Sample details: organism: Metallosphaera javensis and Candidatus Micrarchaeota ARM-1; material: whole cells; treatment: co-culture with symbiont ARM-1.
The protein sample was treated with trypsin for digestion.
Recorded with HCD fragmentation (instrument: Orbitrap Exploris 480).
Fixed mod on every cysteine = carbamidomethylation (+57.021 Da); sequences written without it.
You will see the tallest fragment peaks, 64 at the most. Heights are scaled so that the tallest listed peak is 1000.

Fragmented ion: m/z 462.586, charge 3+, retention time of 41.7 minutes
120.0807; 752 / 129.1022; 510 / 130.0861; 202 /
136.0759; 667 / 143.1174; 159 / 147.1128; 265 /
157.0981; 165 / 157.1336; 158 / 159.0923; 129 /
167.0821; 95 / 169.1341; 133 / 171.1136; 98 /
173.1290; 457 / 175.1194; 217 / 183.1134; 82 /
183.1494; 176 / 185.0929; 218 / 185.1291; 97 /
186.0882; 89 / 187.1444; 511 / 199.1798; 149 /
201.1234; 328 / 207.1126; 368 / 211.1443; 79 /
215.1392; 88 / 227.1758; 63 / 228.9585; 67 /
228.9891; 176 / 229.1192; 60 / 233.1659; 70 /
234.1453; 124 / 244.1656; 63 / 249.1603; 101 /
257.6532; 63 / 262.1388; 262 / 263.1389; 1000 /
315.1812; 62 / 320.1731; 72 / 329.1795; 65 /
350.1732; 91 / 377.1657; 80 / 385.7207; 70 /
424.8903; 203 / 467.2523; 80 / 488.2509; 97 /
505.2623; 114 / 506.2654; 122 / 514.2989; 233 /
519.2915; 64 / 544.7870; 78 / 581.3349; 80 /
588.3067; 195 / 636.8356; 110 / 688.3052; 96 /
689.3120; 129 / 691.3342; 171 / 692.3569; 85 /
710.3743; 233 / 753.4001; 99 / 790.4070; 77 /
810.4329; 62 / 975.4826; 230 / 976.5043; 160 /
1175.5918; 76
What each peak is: y1-H2O 129.1022; y1-NH3 130.0861; y1 147.1128; imm W 159.0923; a2 183.1494; b2 211.1443; y2 262.1388; y3 377.1657; y11+++ 424.8903; y8++ 488.2509; y4 505.2623; y9++ 544.7870; y10++ 588.3067; y11++ 636.8356; y5 691.3342; y6 790.4070; y8 975.4826; y10 1175.5918
Top hit: IPSIGQVWKDDK [0.99]
Mods: none
Monoisotopic mass: 1384.7351 Da
Explained intensity: 27%
Backbone bonds with an ion: 10 of 11
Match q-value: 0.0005
Observed mass: 1384.736 Da
Order not fixed by the main ion series: G5-Q6